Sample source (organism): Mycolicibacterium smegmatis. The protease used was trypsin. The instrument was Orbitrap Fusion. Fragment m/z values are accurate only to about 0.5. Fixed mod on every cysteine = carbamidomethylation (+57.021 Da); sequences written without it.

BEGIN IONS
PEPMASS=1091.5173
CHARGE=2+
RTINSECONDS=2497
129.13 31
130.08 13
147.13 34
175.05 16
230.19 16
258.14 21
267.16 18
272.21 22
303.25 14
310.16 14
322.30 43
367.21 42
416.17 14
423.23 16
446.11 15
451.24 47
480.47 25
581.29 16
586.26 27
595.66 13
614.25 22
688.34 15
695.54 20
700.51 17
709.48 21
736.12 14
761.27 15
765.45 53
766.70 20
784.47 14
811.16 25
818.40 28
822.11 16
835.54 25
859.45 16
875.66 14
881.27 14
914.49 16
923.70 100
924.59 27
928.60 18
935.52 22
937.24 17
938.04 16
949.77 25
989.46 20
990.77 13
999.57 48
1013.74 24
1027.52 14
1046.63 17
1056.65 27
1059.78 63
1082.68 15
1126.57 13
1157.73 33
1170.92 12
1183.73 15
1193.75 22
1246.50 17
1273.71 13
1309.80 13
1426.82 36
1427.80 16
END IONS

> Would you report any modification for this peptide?
Yes, the peptide bears oxidation on M6.

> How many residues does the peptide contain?
Peptide length = 19 residues.

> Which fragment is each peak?
129.13 y1-H2O, 147.13 y1, 310.16 y2, 322.30 b3, 367.21 y3, 423.23 a4, 451.24 b4, 480.47 y4, 581.29 y5, 586.26 a5, 614.25 b5, 709.48 b12++, 761.27 b6, 765.45 y7, 928.60 y8, 989.46 b8, 999.57 y9, 1056.65 y10, 1082.68 prec-H2O++, 1126.57 b9, 1183.73 b10, 1193.75 y11

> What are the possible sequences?
IAHEYM(+15.99)IDHGAYPSTLGYK
Certainty: near certain

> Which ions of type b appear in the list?
b3, b4, b5, b6, b8, b9, b10 and b12.